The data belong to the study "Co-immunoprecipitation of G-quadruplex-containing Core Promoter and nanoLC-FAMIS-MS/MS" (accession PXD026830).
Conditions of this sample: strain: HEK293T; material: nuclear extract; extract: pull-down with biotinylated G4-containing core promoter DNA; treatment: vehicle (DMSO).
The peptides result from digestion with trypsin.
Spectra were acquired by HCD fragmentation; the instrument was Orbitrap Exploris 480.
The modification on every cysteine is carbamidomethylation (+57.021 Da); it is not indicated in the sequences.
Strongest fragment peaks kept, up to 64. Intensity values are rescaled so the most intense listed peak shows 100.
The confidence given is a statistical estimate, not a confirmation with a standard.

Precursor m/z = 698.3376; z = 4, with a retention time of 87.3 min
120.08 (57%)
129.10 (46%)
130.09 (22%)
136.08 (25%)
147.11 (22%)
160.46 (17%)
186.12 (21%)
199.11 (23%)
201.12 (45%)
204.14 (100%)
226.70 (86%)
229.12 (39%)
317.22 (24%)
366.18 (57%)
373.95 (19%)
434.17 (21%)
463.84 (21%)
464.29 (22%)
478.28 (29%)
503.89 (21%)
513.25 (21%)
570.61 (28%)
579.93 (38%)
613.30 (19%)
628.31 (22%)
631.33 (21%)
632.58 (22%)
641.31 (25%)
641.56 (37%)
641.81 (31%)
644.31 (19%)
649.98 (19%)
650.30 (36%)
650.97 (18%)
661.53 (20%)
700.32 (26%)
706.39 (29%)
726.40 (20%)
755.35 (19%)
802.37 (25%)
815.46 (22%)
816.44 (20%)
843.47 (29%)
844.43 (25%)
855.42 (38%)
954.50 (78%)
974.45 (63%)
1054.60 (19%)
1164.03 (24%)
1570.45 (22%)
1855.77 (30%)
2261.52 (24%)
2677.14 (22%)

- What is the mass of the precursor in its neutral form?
  2789.321 Da, the result of (m/z minus 1.00728) times 4.

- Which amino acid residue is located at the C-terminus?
  Lysine, K.

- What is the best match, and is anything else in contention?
  VEHVQLHPEADGCQHVVEFDFLGK [99%]

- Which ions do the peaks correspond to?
  147.11 y1 +K, 204.14 y2 +G, 317.22 y3 +L, 464.29 y4 +F, 726.40 y6 +FD, 855.42 y7 +E, 954.50 y8 +V, 974.45 y17^2+, 649.98 y17^3+, 229.12 b2 +VE, 366.18 b3 +H, 706.39 b6 +VQL, 628.31 b11^2+, 579.93 b15^3+, 1164.03 b20^2+, 129.10 y1-H2O, 130.09 y1-NH3, 186.12 y2-H2O, 201.12 a2, 478.28 int. HVQL, 120.08 immonium F

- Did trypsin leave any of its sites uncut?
  None present.

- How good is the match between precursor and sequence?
  Computed m/z 698.3381, giving -0.7 ppm error.

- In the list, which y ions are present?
  y1, y2, y3, y4, y6, y7, y8 and y17.